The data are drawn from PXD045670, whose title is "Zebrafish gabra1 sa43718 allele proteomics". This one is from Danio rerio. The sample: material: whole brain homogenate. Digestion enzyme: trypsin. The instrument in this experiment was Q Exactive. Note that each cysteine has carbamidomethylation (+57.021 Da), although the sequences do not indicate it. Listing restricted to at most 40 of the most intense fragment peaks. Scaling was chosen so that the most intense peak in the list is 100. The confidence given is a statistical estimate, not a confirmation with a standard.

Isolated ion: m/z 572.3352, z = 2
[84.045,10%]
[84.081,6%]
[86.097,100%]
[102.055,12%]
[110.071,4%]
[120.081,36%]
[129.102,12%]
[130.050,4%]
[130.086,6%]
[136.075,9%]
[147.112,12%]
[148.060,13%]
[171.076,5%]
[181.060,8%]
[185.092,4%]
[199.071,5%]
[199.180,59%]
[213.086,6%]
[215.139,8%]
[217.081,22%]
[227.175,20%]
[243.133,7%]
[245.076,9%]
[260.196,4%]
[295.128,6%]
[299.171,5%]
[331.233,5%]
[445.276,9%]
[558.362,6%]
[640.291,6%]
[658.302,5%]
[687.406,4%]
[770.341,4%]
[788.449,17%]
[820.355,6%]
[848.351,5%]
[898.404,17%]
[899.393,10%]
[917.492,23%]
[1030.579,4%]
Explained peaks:
y1 +K 147.112
y2 +I 260.196
y3 +A 331.233
y4 +N 445.276
y5 +I 558.362
y6 +E 687.406
y7 +T 788.449
y8 +E 917.492
y9 +L 1030.579
b2 +LL 227.175
y1-H2O 129.102
y1-NH3 130.086
a2 199.180
int LE-CO 215.139
int LE 243.133
int INA 299.171
Imm-E-H2O 84.045
Imm-K-NH3 84.081
Imm-L/I 86.097
Imm-E 102.055
Proposed peptides:
1. LLETEINAIK | firm, 99%
Monoisotopic mass: 1142.6547 Da
Error: +1.0 ppm
Cleavages seen: 9 of 9
Measured neutral mass: 1142.656 Da
Residues the ladder does not order: none